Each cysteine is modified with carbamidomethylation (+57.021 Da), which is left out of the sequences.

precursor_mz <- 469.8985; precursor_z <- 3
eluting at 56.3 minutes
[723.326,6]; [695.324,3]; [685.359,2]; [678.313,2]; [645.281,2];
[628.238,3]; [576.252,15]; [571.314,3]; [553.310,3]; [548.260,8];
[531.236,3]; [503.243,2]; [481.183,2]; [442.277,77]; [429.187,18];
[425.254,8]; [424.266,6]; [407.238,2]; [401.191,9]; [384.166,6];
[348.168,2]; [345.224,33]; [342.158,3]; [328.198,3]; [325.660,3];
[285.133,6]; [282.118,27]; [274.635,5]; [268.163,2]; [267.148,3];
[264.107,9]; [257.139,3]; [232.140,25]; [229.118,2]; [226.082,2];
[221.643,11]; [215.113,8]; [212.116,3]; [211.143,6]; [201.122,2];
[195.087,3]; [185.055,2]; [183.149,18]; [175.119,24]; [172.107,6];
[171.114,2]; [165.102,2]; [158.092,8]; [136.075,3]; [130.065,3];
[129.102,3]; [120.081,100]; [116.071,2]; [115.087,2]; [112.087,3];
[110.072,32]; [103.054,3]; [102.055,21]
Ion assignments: 175.12 is y1 +R | 232.14 is y2 +G | 345.22 is y3 +L | 442.28 is y4 +P | 221.64 is y4++ | 571.31 is y5 +E | 685.36 is y6 +N | 282.12 is b3 +SGH | 429.19 is b4 +F | 576.25 is b5 +F | 723.33 is b6 +F | 158.09 is y1-NH3 | 215.11 is y2-NH3 | 328.20 is y3-NH3 | 424.27 is y4-H2O | 425.25 is y4-NH3 | 553.31 is y5-H2O | 264.11 is b3-H2O | 401.19 is a4 | 548.26 is a5 | 695.32 is a6 | 171.11 is internal LG | 183.15 is internal PL-CO | 195.09 is internal GH | 211.14 is internal PL | 257.14 is internal HF-CO | 268.16 is internal PLG | 285.13 is internal HF | 342.16 is internal GHF | 102.06 is imm(E) | 110.07 is imm(H) | 112.09 is imm(R-NH3) | 120.08 is imm(F)
Assignment: SGHFFFNEPLGR (confident)
Modified residues: none | Elemental formula: C66H90N18O17 | Calculated mass: 1406.6731 Da | Backbone bonds with an ion: 9 of 11 | Source protein: Phosphomannomutase / phosphoglucomutase (SAMN04488557_4163, A0A1I7NWU2)

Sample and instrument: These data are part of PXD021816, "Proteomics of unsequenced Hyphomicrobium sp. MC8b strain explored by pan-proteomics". The material is from Hyphomicrobium sp. MC8b. Sample conditions: strain: MC8b; material: cells; medium: mineral minimal medium; time: exponential phase; genome: PRJEB40967. The digest was prepared with trypsin. Acquisition was done on Q Exactive HF.